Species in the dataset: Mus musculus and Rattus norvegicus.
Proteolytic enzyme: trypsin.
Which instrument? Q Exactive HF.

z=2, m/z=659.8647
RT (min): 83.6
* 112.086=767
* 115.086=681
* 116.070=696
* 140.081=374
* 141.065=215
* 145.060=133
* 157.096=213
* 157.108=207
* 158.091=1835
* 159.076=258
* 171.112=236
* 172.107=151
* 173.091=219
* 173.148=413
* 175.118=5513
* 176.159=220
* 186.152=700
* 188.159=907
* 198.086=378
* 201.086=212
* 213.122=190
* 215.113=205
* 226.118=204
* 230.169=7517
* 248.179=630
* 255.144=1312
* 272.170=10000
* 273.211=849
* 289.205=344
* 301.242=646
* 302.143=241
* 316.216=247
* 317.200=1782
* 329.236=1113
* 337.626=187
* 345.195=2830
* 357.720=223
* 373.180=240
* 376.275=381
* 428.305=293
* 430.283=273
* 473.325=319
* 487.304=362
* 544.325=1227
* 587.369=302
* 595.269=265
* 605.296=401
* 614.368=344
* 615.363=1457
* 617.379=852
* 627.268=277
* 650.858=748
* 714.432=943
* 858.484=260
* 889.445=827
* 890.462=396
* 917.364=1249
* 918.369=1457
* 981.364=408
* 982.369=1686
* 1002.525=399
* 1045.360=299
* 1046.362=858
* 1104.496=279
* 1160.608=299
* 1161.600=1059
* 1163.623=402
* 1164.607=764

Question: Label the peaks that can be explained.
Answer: 175.118: y1 +R | 605.296: y7 | 889.445: y11 | 1002.525: y12 +L | 317.200: b1 +[TMT6plex]-S | 430.283: b2 +L | 487.304: b3 +G | 544.325: b4 +G | 615.363: b5 +A | 714.432: b6 +V | 858.484: b8 +GS | 157.108: y1-H2O | 158.091: y1-NH3 | 215.113: y2-NH3 | 302.143: y3-NH3 | 373.180: y4-NH3 | 289.205: a1 | 587.369: a5 | 650.858: precursor-H2O^2 | 112.086: Imm-R-NH3 | 230.169: cleaved tag

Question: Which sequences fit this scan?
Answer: [TMT6plex]-SLGGAVGSAASGR
Confidence in the match: 0.99

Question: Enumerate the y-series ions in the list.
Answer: y1, y7, y11 and y12.

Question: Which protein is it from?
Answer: RING-type E3 ubiquitin transferase (Znrf2, A0ABK0LSC4, Rattus norvegicus), residues 82 to 94 (shared; other genes: 1).